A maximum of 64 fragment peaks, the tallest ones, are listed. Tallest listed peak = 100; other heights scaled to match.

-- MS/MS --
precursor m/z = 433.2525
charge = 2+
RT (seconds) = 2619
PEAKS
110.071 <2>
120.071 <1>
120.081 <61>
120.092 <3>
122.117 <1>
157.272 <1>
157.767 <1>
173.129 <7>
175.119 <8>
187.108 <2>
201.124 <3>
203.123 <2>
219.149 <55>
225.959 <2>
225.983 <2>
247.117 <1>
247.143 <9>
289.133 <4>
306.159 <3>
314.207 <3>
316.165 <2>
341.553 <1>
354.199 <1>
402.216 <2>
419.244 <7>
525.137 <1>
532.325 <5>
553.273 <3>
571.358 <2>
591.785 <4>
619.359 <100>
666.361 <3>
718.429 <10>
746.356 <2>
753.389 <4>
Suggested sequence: FVSILMR [0.99]
PTMs: none; Chemical formula: C40H68N10O9S; Precursor error: +1.5 ppm; Backbone bonds with an ion: 6 of 6; Neutral mass: 864.490 Da; Order taken from the database: none
Peak identities:
imm(F)	120.081
int SI-CO	173.129
y1	175.119
int VS	187.108
int SI	201.124
a2	219.149
b2	247.143
y2-NH3	289.133
y2	306.159
int SIL	314.207
b3-H2O	316.165
y3-NH3	402.216
y3	419.244
y4	532.325
y5	619.359
y6	718.429

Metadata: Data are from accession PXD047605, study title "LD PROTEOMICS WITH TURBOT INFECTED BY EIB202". Source organism: Scophthalmus maximus. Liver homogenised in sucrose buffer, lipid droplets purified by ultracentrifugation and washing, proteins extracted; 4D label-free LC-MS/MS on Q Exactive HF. Enzyme: trypsin. Instrument used: Q Exactive HF. Fragmentation used: HCD.